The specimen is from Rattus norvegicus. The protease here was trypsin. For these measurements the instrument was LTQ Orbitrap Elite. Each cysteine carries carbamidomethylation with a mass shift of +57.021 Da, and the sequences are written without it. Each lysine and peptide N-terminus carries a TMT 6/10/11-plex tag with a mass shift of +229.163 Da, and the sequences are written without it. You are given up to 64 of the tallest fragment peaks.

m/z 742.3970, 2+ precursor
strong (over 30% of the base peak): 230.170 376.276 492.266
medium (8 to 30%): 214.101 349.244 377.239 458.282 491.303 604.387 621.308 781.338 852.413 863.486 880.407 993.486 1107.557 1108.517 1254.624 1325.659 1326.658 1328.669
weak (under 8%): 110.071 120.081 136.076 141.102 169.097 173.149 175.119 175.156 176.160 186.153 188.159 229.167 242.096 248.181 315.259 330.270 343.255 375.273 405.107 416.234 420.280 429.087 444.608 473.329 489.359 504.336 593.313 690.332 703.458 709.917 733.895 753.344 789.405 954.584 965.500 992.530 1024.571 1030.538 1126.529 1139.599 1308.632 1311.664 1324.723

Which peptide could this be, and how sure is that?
{"FDECVLDK": 0.99}

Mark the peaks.
y1 (376.276), y2 (491.303), y3 (604.387), y4 (703.458), y5 (863.486), y6 (992.530), y7 (1107.557), b1 (377.239), b2 (492.266), b3 (621.308), b4 (781.338), b5 (880.407), b6 (993.486), b7 (1108.517), a1 (349.244), a3 (593.313), a4 (753.344), a5 (852.413), a6 (965.500), int(DEC) (405.107), F immonium (120.081), tag ion (230.170)

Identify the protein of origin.
NADH dehydrogenase [ubiquinone] 1 alpha subcomplex subunit 8 (Ndufa8, F7EXQ7), residues 158 to 165.

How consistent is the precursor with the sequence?
Computed m/z 742.3970, giving 0.0 ppm error.

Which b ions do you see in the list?
b1, b2, b3, b4, b5, b6 and b7.